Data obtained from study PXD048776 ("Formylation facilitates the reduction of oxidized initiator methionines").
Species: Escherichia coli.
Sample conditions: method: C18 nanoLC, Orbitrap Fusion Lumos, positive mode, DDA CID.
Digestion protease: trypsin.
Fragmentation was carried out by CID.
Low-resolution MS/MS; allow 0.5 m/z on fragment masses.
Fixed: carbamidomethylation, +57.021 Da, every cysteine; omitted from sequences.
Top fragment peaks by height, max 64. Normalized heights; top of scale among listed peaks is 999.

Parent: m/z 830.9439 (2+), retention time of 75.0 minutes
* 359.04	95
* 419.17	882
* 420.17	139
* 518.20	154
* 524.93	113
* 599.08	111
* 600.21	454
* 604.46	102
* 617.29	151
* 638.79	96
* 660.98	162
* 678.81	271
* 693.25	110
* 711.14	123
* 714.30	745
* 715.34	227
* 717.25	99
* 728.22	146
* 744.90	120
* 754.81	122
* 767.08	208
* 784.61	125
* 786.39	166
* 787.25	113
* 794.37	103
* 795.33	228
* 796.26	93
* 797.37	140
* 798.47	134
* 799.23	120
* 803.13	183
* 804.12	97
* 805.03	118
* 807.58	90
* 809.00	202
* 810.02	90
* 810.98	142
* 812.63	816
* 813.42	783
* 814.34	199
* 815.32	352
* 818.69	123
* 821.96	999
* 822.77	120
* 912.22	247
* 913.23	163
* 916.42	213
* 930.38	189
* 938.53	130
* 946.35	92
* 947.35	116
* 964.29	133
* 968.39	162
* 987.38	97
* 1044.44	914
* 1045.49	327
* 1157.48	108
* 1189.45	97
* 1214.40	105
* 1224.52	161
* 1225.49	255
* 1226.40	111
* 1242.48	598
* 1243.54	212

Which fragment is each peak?
y3 = 419.17; y3 isotope = 420.17; y4 = 518.20; b5-H2O = 599.08; b5-NH3 = 600.21; y5 = 617.29; y13++ = 693.25; y6 = 714.30; y6 isotope = 715.34; b7-NH3 = 728.22; y7-H2O = 797.37; y7 = 815.32; precursor-H2O++ = 821.96; y8 = 916.42; b9-NH3 = 930.38; b9 = 947.35; y9 = 987.38; y10 = 1044.44; y10 isotope = 1045.49; y11 = 1157.48; b12-H2O = 1224.52; b12-NH3 = 1225.49; b12-NH3 isotope = 1226.40; b12 = 1242.48; b12 isotope = 1243.54

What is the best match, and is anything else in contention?
QFNNIGATTPVVPFR - confident

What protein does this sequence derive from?
Protein FimF (fimF, P08189), residues 58 to 72.

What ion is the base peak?
The peak at m/z 821.96 is assigned to precursor-H2O++, which represents the whole peptide after loss of water.

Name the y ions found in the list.
y3, y4, y5, y6, y7, y8, y9, y10, y11 and y13.